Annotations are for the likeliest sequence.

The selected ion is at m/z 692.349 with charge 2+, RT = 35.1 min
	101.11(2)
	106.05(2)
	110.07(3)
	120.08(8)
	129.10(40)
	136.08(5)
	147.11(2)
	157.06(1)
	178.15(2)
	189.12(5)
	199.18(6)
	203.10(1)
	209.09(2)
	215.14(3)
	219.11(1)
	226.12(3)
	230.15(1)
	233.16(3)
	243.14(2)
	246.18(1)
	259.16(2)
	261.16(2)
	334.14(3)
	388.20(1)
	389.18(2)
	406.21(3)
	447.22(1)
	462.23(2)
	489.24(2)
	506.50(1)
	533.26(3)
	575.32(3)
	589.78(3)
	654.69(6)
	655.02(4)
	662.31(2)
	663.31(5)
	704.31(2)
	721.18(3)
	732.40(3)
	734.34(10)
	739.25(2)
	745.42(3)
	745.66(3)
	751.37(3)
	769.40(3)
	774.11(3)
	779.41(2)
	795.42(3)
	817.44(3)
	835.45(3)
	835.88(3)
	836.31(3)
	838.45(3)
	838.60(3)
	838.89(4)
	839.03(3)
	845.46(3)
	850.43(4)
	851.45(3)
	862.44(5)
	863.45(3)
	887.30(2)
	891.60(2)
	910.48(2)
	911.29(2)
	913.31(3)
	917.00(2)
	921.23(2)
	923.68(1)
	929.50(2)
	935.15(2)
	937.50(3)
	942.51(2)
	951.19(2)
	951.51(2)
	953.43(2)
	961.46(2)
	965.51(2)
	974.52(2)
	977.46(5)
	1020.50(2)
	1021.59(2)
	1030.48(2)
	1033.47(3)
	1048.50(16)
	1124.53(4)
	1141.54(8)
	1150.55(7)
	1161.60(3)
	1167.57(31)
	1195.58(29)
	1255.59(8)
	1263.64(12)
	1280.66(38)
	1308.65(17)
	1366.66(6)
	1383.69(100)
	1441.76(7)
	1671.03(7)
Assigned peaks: 101.11: a1, 120.08: imm. F, 136.08: imm. Y, 189.12: y2, 226.12: b2-17, 243.14: b2, 334.14: internal-DAF, 388.20: b3-18, 389.18: b3-17, 406.21: b3, 447.22: internal-DAFL, 462.23: internal-KDAF, 489.24: b8(2+), 589.78: b10-17(2+), 663.31: b5, 734.34: b6, 850.43: y8, 862.44: b7, 961.46: y9-17, 977.46: b8, 1020.50: a9, 1048.50: b9, 1141.54: y10, 1167.57: a10, 1195.58: b10, 1255.59: y11, 1280.66: a11, 1308.65: b11, 1383.69: prec
Rank 1: KNYQEAKDAFLG
Confidence: confident
Mods: none
Molecular formula: C62H94N16O20
Calculated mass: 1382.6830 Da
Intensity explained: 57%
Bonds covered: 11 of 11
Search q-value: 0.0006
From protein: Albumin (ALB, P02769)
Location: 340-351
Protein's organism: Bos taurus
Observed mass: 1382.683 Da
Residues whose order the peaks leave open: none

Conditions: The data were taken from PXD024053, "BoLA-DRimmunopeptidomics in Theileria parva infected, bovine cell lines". The sample comes from Bos taurus. The peptides went into the measurement without being digested by a protease.